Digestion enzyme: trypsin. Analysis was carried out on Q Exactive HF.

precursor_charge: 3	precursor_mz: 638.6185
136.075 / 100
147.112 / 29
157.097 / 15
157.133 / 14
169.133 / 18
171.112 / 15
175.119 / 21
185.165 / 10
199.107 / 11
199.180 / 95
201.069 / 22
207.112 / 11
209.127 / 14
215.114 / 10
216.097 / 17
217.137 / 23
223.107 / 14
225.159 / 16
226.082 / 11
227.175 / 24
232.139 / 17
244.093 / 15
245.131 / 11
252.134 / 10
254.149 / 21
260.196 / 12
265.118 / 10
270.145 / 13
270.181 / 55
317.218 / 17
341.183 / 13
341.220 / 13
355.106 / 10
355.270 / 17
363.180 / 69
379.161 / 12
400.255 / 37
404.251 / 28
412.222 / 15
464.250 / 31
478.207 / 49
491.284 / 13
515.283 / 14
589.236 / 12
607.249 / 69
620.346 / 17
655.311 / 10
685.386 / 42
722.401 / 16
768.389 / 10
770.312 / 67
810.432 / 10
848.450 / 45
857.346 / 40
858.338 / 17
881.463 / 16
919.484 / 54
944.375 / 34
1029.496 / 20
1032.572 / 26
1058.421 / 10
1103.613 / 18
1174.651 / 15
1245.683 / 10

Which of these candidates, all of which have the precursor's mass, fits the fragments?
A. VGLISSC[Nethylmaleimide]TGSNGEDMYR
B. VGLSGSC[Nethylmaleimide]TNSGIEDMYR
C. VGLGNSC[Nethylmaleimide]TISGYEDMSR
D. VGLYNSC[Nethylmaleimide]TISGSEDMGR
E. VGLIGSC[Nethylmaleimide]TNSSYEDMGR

Result: E, VGLIGSC[Nethylmaleimide]TNSSYEDMGR. Tally of matched b and y ions: 4 for A, 3 for B, 5 for C, 7 for D and 11 for E.

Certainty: 99%
Interpreted peaks:
Imm-Y: 136.075
b2: 157.097
y1: 175.119
y2-17: 215.114
y2: 232.139
b3: 270.181
internal GLIG: 341.220
y3: 363.180
y4: 478.207
y5-18: 589.236
y5: 607.249
y6: 770.312
y7: 857.346
y8: 944.375
y9: 1058.421